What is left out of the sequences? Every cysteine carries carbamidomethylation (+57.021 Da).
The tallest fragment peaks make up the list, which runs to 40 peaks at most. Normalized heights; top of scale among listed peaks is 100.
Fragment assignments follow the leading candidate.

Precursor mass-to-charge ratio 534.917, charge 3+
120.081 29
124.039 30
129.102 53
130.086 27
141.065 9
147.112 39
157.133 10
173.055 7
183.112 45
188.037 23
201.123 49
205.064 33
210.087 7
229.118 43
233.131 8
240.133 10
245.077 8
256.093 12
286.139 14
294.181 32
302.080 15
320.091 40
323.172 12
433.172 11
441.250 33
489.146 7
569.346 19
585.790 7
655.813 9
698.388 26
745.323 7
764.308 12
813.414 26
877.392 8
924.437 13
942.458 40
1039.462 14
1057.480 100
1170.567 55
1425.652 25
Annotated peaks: {"147.112": "y1", "294.181": "y2", "441.250": "y3", "569.346": "y4", "698.388": "y5", "813.414": "y6", "942.458": "y7", "1057.480": "y8", "1170.567": "y9", "585.790": "y9²⁺", "745.323": "y12²⁺", "229.118": "b2", "286.139": "b3", "433.172": "b4", "129.102": "y1-H2O", "130.086": "y1-NH3", "924.437": "y7-H2O", "1039.462": "y8-H2O", "1425.652": "y12-CH4SO", "201.123": "a2", "173.055": "int DG", "205.064": "int GM[Oxidation]", "245.077": "int DE", "320.091": "int DGM[Oxidation]", "489.146": "int DEDE", "120.081": "immonium F"}
Leading candidate: LDGM[Oxidation]LDEDEKFFK [confident]
PTMs: oxidation on M4
Calculated mass: 1601.7283 Da
Matched intensity: 78%
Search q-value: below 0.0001
Organism: Sordaria macrospora

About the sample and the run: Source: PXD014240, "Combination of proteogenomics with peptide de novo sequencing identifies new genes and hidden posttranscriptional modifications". The sample under study is from Sordaria macrospora. Conditions of this sample: strain: R19027 (wild type); genotype: wild type; genome: PRJNA391581; material: mycelium; time: 7 days; medium: BMM liquid medium; method: trypsin digestion, pH 8. The peptides result from digestion with trypsin.